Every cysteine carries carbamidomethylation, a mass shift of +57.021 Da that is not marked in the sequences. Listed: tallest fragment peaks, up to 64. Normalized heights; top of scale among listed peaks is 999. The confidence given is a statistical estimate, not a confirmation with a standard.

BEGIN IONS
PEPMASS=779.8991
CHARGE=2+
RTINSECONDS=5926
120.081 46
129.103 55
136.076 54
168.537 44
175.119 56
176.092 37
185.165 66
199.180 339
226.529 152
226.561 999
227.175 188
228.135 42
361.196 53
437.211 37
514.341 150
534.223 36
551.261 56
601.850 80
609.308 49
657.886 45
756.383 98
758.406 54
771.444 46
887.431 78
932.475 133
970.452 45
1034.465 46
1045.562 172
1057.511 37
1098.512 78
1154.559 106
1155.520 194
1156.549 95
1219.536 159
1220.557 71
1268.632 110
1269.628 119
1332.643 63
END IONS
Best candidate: IIIGGAM[+15.9949]MFTFWR
Conf.: probable, 90%
Not ruled out: IIIGGAMM[+15.9949]FTFWR (outside chance, 5%)
Positional isomers that this scan does not fully resolve.
Chemical formula: C74H111N17O16S2; Intensity explained: 39%; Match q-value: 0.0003; Observed mass: 1557.784 Da; Residues whose order the peaks leave open: G4-A6, T10-F11
Ion assignments, taking the likeliest candidate:
120.081	imm F
175.119	y1
199.180	a2
227.175	b2
228.135	internal-IGG
361.196	y2
609.308	y4
756.383	y5
887.431	y6
932.475	b9-H2O
1034.465	y7
1098.512	y9-CH4SO
1219.536	y10
1268.632	y11-CH4SO
1269.628	y11-CH4SO isotope
1332.643	y11

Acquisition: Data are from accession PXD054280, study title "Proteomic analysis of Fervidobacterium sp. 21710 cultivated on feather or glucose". Recorded for this sample: organism: Fervidobacterium sp; strain: DSM 21710; genome: CP126500. The protein sample was treated with trypsin for digestion. Run on Orbitrap Exploris 480.